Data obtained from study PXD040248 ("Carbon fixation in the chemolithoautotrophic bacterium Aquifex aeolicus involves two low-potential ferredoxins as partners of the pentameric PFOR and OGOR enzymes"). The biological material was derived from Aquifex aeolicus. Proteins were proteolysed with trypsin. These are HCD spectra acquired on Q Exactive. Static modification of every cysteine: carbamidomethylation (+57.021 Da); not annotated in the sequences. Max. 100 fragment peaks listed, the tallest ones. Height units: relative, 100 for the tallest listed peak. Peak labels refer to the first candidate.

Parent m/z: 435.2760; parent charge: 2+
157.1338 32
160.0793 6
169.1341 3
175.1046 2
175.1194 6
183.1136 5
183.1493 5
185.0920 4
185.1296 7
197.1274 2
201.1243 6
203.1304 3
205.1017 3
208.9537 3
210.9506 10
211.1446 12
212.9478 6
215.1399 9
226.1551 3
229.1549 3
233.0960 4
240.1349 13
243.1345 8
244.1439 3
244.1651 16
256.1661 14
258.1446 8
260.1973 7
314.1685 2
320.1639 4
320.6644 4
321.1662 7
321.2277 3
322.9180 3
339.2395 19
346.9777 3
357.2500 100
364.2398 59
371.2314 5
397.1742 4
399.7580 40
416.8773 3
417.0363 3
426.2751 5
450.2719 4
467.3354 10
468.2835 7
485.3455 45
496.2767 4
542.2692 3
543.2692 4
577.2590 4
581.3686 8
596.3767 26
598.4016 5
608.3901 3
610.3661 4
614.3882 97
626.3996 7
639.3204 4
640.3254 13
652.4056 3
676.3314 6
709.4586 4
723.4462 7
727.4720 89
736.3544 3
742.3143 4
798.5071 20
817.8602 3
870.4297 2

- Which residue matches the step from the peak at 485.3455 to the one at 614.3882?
  The separation is 129.0427, consistent with glutamate (E) at residue mass 129.0426.

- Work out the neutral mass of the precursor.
  A neutral mass of 868.537 Da follows from (m/z − 1.00728) × 2.

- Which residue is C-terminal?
  K, lysine.

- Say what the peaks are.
  y2 (260.20), y3 (357.25), y4 (485.35), y5 (614.39), y6 (727.47), y6 2+ (364.24), y7 (798.51), y7 2+ (399.76), b3 (256.17), b7 (723.45), y3-H2O (339.24), y4-H2O (467.34), y5-H2O (596.38), y6-H2O (709.46), b5-NH3 (496.28), p-H2O 2+ (426.28), int AI-CO (157.13), int PL-CO (183.15), int AI (185.13), int PL (211.14), int IE-CO (215.14), int KP (226.16), int EK-H2O (240.13), int IE (243.13), int EK (258.14), int IEK (371.23), int IEKP (468.28)

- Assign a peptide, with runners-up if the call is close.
  AAIEKPLK [confident]

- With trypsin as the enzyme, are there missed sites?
  There are none.

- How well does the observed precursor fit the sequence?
  -0.9 ppm, based on a calculated m/z of 435.2764.